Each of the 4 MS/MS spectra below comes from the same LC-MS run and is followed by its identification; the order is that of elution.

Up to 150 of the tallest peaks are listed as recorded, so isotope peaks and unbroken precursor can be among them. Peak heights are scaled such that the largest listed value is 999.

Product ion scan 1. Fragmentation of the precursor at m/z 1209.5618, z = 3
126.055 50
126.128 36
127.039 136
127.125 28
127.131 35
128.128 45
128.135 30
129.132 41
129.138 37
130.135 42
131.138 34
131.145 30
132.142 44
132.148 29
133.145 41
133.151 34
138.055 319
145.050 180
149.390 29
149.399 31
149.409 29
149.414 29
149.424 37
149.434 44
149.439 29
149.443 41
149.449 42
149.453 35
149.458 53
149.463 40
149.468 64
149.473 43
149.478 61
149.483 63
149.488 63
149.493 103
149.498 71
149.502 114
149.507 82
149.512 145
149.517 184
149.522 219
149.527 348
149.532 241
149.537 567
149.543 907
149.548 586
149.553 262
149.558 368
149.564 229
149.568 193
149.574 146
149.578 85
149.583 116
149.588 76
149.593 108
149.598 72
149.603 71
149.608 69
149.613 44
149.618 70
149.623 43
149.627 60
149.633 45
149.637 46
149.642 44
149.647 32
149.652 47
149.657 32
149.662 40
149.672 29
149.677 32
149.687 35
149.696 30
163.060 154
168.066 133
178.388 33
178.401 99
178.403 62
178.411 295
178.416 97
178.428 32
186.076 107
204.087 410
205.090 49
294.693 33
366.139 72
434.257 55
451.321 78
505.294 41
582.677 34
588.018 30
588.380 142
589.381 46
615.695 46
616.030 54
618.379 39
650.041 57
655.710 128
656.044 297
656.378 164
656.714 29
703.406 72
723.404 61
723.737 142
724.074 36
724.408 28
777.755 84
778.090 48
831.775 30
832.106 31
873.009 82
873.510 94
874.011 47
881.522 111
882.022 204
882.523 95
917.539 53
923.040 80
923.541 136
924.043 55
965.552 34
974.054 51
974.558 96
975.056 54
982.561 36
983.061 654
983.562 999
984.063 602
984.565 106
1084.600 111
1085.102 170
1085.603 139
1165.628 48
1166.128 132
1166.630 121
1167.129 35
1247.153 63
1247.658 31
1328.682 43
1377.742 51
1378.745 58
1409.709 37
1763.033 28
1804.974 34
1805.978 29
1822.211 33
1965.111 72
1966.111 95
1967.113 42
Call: [TMTpro]-EAIN[Glycan:HexNAc2Hex9]ITLDHK[TMTpro]
Confidence: 90%
Mods: a TMTpro tag on the N-terminus, an N-glycan of composition HexNAc2Hex9 on N4 and a TMTpro tag on K10; Formula: C136[13C]14H250N18[15N]4O78; Monoisotopic mass: 3625.6623 Da; Neutral mass: 3625.664 Da
Peak labels:
126.13 reporter ion
127.13 reporter ion
127.13 reporter ion
128.13 reporter ion
128.14 reporter ion
129.13 reporter ion
129.14 reporter ion
130.14 reporter ion
131.14 reporter ion
131.15 reporter ion
132.14 reporter ion
132.15 reporter ion
133.15 reporter ion
133.15 reporter ion
138.06 oxonium HexNAc fragment
168.07 oxonium HexNAc-2H2O
186.08 oxonium HexNAc-H2O
204.09 oxonium HexNAc
205.09 oxonium HexNAc 13C
294.69 y2 2+
366.14 oxonium HexHexNAc
434.26 b1
451.32 y1
505.29 b2
588.38 y2
589.38 y2 13C
618.38 b3
655.71 Y1 3+
656.04 Y1 3+ 13C
656.38 Y1 3+ 13C2
656.71 Y1 3+ 13C3
703.41 y3
723.40 Y2 3+
723.74 Y2 3+ 13C
724.07 Y2 3+ 13C2
724.41 Y2 3+ 13C3
881.52 Y0 2+
882.02 Y0 2+ 13C
882.52 Y0 2+ 13C2
917.54 y5
983.06 Y1 2+
983.56 Y1 2+ 13C
984.06 Y1 2+ 13C2
984.57 Y1 2+ 13C3
1084.60 Y2 2+
1085.10 Y2 2+ 13C
1085.60 Y2 2+ 13C2
1165.63 Y3 2+
1166.13 Y3 2+ 13C
1166.63 Y3 2+ 13C2
1167.13 Y3 2+ 13C3
1965.11 Y1
1966.11 Y1 13C
1967.11 Y1 13C2

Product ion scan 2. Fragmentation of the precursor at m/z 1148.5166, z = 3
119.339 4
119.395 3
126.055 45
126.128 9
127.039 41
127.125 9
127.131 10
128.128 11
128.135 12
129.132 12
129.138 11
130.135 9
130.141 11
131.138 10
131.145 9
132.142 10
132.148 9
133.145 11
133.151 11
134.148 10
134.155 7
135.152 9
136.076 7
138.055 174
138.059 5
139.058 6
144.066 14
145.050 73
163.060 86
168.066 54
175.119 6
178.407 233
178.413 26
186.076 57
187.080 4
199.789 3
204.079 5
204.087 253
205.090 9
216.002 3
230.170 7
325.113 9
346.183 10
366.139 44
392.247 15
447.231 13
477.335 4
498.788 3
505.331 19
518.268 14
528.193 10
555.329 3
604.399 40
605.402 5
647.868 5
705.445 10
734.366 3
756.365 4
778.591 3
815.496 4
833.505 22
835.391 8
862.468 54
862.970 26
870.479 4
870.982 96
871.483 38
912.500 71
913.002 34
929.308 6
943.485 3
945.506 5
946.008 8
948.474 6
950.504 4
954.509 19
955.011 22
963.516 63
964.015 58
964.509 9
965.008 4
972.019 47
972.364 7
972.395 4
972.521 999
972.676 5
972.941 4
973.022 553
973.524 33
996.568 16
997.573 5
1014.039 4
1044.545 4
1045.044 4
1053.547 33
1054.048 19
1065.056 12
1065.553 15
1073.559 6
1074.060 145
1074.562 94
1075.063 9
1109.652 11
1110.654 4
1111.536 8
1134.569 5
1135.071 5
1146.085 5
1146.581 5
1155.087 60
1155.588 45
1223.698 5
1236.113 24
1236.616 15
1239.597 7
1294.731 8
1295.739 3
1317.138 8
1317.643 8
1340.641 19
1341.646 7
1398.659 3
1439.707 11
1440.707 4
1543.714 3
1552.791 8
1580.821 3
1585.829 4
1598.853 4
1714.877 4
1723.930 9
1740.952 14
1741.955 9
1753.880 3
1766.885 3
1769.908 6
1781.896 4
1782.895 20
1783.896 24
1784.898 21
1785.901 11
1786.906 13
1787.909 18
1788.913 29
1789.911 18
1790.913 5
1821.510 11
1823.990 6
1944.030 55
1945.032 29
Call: [TMTpro]-SLVTQYLN[Glycan:HexNAc2Hex8]ATGNR
Confidence: 90%
Mods: a TMTpro tag on the N-terminus and an N-glycan of composition HexNAc2Hex8 on N8; Formula: C133[13C]7H232N22[15N]2O74; Monoisotopic mass: 3442.5304 Da; Neutral mass: 3442.528 Da
Peak labels:
126.13 reporter ion
127.13 reporter ion
127.13 reporter ion
128.13 reporter ion
128.14 reporter ion
129.13 reporter ion
129.14 reporter ion
130.14 reporter ion
130.14 reporter ion
131.14 reporter ion
131.15 reporter ion
132.14 reporter ion
132.15 reporter ion
133.15 reporter ion
133.15 reporter ion
134.15 reporter ion
134.16 reporter ion
135.15 reporter ion
138.06 oxonium HexNAc fragment
139.06 oxonium HexNAc fragment 13C
144.07 oxonium HexNAc fragment
168.07 oxonium HexNAc-2H2O
186.08 oxonium HexNAc-H2O
187.08 oxonium HexNAc-H2O 13C
204.09 oxonium HexNAc
205.09 oxonium HexNAc 13C
366.14 oxonium HexHexNAc
392.25 b1
447.23 y4
505.33 b2
518.27 y5
528.19 oxonium Hex2HexNAc
604.40 b3
605.40 b3 13C
705.45 b4
833.51 b5
870.98 Y0 2+
871.48 Y0 2+ 13C
972.52 Y1 2+
973.02 Y1 2+ 13C
973.52 Y1 2+ 13C2
996.57 b6
997.57 b6 13C
1074.06 Y2 2+
1074.56 Y2 2+ 13C
1075.06 Y2 2+ 13C2
1109.65 b7
1110.65 b7 13C
1155.09 Y3 2+
1155.59 Y3 2+ 13C
1236.11 Y4 2+
1236.62 Y4 2+ 13C
1740.95 Y0
1741.96 Y0 13C
1944.03 Y1
1945.03 Y1 13C

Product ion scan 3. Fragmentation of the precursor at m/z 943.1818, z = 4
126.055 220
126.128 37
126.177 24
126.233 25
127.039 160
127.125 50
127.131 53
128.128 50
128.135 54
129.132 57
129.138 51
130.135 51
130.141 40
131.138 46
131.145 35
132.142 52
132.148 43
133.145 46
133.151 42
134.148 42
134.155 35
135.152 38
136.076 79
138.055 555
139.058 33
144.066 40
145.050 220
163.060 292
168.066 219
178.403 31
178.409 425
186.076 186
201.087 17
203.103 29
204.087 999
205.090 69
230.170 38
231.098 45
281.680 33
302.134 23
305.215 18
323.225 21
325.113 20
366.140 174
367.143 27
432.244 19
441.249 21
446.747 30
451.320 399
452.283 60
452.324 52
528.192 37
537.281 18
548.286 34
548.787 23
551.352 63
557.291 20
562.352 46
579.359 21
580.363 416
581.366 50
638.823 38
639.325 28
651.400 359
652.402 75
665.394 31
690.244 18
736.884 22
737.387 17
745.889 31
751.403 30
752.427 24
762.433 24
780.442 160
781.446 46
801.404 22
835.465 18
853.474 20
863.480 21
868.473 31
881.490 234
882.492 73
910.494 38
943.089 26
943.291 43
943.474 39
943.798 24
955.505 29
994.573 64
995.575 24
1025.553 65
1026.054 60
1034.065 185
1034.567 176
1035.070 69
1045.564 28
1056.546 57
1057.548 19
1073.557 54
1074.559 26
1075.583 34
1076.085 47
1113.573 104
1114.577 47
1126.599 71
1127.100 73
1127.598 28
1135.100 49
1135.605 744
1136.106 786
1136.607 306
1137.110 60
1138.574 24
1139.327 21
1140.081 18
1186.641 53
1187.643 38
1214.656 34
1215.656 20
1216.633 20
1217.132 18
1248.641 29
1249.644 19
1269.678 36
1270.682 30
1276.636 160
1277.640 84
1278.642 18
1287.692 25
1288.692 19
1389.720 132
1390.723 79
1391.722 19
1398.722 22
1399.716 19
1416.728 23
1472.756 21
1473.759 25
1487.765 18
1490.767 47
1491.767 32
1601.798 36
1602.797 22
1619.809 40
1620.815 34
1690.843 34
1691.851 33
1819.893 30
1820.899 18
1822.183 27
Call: [TMTpro]-FVN[Glycan:HexNAc2Hex8]STGYLTEAEK[TMTpro]
Confidence: 90%
Mods: a TMTpro tag on the N-terminus, an N-glycan of composition HexNAc2Hex8 on N3 and a TMTpro tag on K13; Formula: C145[13C]14H255N19[15N]4O79; Monoisotopic mass: 3768.6995 Da; Neutral mass: 3768.698 Da
Peak labels:
126.13 reporter ion
127.13 reporter ion
127.13 reporter ion
128.13 reporter ion
128.14 reporter ion
129.13 reporter ion
129.14 reporter ion
130.14 reporter ion
130.14 reporter ion
131.14 reporter ion
131.15 reporter ion
132.14 reporter ion
132.15 reporter ion
133.15 reporter ion
133.15 reporter ion
134.15 reporter ion
134.16 reporter ion
135.15 reporter ion
136.08 Y immonium
138.06 oxonium HexNAc fragment
139.06 oxonium HexNAc fragment 13C
144.07 oxonium HexNAc fragment
168.07 oxonium HexNAc-2H2O
186.08 oxonium HexNAc-H2O
201.09 internal-EA
203.10 internal-TE-CO
204.09 oxonium HexNAc
205.09 oxonium HexNAc 13C
231.10 internal-TE
281.68 y2-H2O 2+
302.13 internal-TEA
305.22 cleaved tag
366.14 oxonium HexHexNAc
367.14 oxonium HexHexNAc 13C
432.24 y5-H2O 2+
441.25 y5 2+
451.32 y1
452.28 b1
452.32 y1 13C
528.19 oxonium Hex2HexNAc
551.35 b2
562.35 y2-H2O
580.36 y2
581.37 y2 13C
651.40 y3
652.40 y3 13C
665.39 b3
752.43 b4
762.43 y4-H2O
780.44 y4
781.45 y4 13C
835.47 b5-H2O
853.47 b5
863.48 y5-H2O
881.49 y5
882.49 y5 13C
910.49 b6
994.57 y6
995.58 y6 13C
1034.07 Y0 2+
1034.57 Y0 2+ 13C
1035.07 Y0 2+ 13C2
1045.56 a7
1073.56 b7
1074.56 b7 13C
1135.61 Y1 2+
1136.11 Y1 2+ 13C
1136.61 Y1 2+ 13C2
1137.11 Y1 2+ 13C3
1186.64 b8
1187.64 b8 13C
1214.66 y8
1215.66 y8 13C
1269.68 b9-H2O
1270.68 b9-H2O 13C
1287.69 b9
1288.69 b9 13C
1398.72 b10-H2O
1399.72 b10-H2O 13C
1416.73 b10
1487.77 b11

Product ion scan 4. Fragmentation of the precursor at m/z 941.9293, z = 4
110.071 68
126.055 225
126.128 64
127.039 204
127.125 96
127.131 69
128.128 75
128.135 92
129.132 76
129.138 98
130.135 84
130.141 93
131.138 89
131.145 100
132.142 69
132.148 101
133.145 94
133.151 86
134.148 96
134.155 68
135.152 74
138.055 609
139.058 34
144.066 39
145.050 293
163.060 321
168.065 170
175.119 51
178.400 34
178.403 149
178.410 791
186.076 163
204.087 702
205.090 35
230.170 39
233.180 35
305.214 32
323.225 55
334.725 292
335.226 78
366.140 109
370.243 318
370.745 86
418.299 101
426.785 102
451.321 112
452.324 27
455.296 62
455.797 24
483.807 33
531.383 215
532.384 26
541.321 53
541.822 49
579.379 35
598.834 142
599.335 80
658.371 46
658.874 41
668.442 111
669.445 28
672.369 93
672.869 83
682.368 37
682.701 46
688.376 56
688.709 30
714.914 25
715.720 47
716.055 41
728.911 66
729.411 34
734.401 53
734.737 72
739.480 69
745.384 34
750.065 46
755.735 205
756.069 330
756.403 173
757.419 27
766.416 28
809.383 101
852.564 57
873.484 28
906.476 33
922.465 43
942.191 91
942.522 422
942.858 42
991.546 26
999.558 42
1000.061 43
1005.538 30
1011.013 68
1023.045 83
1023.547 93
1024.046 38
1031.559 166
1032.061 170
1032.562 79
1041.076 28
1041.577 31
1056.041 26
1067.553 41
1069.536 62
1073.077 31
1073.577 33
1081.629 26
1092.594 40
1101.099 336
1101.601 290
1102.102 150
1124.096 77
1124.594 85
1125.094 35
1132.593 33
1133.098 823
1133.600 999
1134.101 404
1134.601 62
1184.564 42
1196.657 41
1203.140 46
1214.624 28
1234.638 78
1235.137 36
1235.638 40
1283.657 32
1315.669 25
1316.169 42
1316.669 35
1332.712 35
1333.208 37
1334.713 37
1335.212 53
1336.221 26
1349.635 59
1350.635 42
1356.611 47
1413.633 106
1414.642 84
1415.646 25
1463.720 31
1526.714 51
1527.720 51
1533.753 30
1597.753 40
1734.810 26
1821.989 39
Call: [TMTpro]-LLHALGGDDFLGM[Oxidation]LN[Glycan:HexNAc2Hex8]R
Confidence: 90%
Mods: a TMTpro tag on the N-terminus, oxidation on M13 and an N-glycan of composition HexNAc2Hex8 on N15; Formula: C149[13C]7H255N25[15N]2O76S; Monoisotopic mass: 3763.6815 Da; Neutral mass: 3763.688 Da
Peak labels:
110.07 H immonium
126.13 reporter ion
127.13 reporter ion
127.13 reporter ion
128.13 reporter ion
128.14 reporter ion
129.13 reporter ion
129.14 reporter ion
130.14 reporter ion
130.14 reporter ion
131.14 reporter ion
131.15 reporter ion
132.14 reporter ion
132.15 reporter ion
133.15 reporter ion
133.15 reporter ion
134.15 reporter ion
134.16 reporter ion
135.15 reporter ion
138.06 oxonium HexNAc fragment
139.06 oxonium HexNAc fragment 13C
144.07 oxonium HexNAc fragment
168.07 oxonium HexNAc-2H2O
175.12 y1
186.08 oxonium HexNAc-H2O
204.09 oxonium HexNAc
205.09 oxonium HexNAc 13C
305.21 cleaved tag
334.73 b3 2+
335.23 b3 2+ 13C
366.14 oxonium HexHexNAc
370.24 b4 2+
370.75 b4 2+ 13C
418.30 b1
426.79 b5 2+
455.30 b6 2+
455.80 b6 2+ 13C
483.81 b7 2+
531.38 b2
532.38 b2 13C
541.32 b8 2+
541.82 b8 2+ 13C
598.83 b9 2+
599.34 b9 2+ 13C
668.44 b3
669.45 b3 13C
672.37 b10 2+
672.87 b10 2+ 13C
728.91 b11 2+
729.41 b11 2+ 13C
739.48 b4
755.74 Y1 3+
756.07 Y1 3+ 13C
756.40 Y1 3+ 13C2
757.42 b12 2+
852.56 b5
1031.56 Y0 2+
1032.06 Y0 2+ 13C
1032.56 Y0 2+ 13C2
1081.63 b8
1133.10 Y1 2+
1133.60 Y1 2+ 13C
1134.10 Y1 2+ 13C2
1134.60 Y1 2+ 13C3
1196.66 b9
1234.64 Y2 2+
1235.14 Y2 2+ 13C
1235.64 Y2 2+ 13C2
1315.67 Y3 2+
1316.17 Y3 2+ 13C
1316.67 Y3 2+ 13C2

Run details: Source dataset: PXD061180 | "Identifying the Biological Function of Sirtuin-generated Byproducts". Taxonomy: Homo sapiens. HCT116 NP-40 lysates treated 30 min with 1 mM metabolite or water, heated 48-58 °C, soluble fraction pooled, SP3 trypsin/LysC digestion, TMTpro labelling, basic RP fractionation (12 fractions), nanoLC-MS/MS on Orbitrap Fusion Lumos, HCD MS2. Experimental condition: strain: HCT116; material: cell lysate; extract: soluble fraction after 48-58 °C heat gradient; multiplexed treatments: water control, O-acetyl-ADP-ribose, ADP-ribose, nicotinamide, NAD, AMP (1 mM each). Digested with trypsin. Run on Orbitrap Fusion Lumos, fragmented with HCD.